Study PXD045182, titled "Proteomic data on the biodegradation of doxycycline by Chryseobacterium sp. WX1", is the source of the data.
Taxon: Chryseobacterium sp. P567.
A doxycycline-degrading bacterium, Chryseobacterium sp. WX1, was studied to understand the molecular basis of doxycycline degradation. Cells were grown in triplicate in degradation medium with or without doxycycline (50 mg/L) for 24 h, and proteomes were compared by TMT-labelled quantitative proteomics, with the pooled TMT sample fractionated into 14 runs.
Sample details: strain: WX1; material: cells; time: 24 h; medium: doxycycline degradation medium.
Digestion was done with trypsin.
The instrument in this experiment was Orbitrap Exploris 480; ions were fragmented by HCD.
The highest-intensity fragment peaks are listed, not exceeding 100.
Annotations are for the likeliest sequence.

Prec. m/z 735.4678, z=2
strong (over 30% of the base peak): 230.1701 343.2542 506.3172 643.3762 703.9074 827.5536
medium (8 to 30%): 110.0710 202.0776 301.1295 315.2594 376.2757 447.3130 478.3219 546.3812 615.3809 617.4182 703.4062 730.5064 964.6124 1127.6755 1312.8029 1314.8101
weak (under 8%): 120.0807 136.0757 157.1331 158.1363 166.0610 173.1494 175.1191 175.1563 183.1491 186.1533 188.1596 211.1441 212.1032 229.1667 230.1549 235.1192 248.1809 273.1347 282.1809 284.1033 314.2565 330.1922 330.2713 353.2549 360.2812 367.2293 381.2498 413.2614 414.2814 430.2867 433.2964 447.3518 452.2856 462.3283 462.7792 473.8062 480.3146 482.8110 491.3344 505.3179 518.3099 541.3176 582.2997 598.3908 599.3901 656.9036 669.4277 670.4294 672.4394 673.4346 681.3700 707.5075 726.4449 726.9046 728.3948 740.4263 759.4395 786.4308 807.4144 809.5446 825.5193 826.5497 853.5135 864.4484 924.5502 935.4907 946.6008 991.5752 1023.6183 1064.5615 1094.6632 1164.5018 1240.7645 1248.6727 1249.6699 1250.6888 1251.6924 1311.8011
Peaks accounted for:
376.2757: y1
447.3130: y2
546.3812: y3
617.4182: y4
730.5064: y5
827.5536: y6
414.2814: y6^2+
964.6124: y7
482.8110: y7^2+
1127.6755: y8
343.2542: b1
506.3172: b2
643.3762: b3
740.4263: b4
853.5135: b5
924.5502: b6
462.7792: b6^2+
1023.6183: b7
1094.6632: b8
430.2867: y2-NH3
315.2594: a1
478.3219: a2
615.3809: a3
825.5193: a5
183.1491: internal PI-CO
211.1441: internal PI
235.1192: internal HP
273.1347: internal YH-CO
282.1809: internal PIA
301.1295: internal YH
381.2498: internal PIAV
452.2856: internal PIAVA
110.0710: H immonium
136.0757: Y immonium
230.1701: tag ion
Likeliest peptide: (+229.16)-IYHPIAVAK(+229.16)
Conf.: 0.99
Other possibilities: none
Elemental formula: C65[13C]8H118N14[15N]2O15 | Monoisotopic mass: 1468.9172 Da | Precursor error: +2.6 ppm | Share of listed intensity explained: 70% | Backbone bonds with an ion: 8 of 8 | Stretches of unproven order: none